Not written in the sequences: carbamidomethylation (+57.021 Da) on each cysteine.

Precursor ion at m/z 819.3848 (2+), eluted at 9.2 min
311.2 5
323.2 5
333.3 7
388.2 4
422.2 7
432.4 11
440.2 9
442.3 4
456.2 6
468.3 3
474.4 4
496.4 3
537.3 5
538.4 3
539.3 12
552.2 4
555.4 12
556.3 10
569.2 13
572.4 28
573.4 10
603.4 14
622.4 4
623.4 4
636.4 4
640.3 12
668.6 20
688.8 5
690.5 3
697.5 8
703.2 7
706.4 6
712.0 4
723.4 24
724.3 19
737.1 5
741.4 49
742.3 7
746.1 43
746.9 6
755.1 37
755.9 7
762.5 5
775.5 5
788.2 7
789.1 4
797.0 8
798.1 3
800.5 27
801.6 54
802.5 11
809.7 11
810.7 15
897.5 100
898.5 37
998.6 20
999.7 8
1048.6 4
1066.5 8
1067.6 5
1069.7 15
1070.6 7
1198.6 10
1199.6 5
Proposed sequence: NTSHEATPPMPSGPSK
Confidence: near certain
Next best: nothing close
Modifications: none; Elemental formula: C68H108N20O25S; Bond coverage: 10 of 15; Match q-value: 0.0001; Order not shown by the fragments: P9-M10, P11-S12, G13-K16
Marked peaks:
388.2: y4
572.4: y6
800.5: y8
897.5: y9
998.6: y10
1069.7: y11
1198.6: y12
668.6: y13^2
712.0: y14^2
762.5: y15^2
440.2: b4
569.2: b5
640.3: b6
741.4: b7
1066.5: b10
555.4: y6-NH3
422.2: b4-H2O
552.2: b5-NH3
622.4: b6-H2O
623.4: b6-NH3
723.4: b7-H2O
1048.6: b10-H2O
810.7: p-H2O^2
573.4: y6 isotope
742.3: b7 isotope
898.5: y9 isotope
999.7: y10 isotope
1067.6: b10 isotope
1070.6: y11 isotope
1199.6: y12 isotope

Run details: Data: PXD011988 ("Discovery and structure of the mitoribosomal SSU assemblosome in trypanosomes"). Sample species: Trypanosoma brucei brucei TREU927. Proteolysis: trypsin. Spectrometer: LTQ Orbitrap Elite. Expect fragment mass errors of up to 0.5 m/z.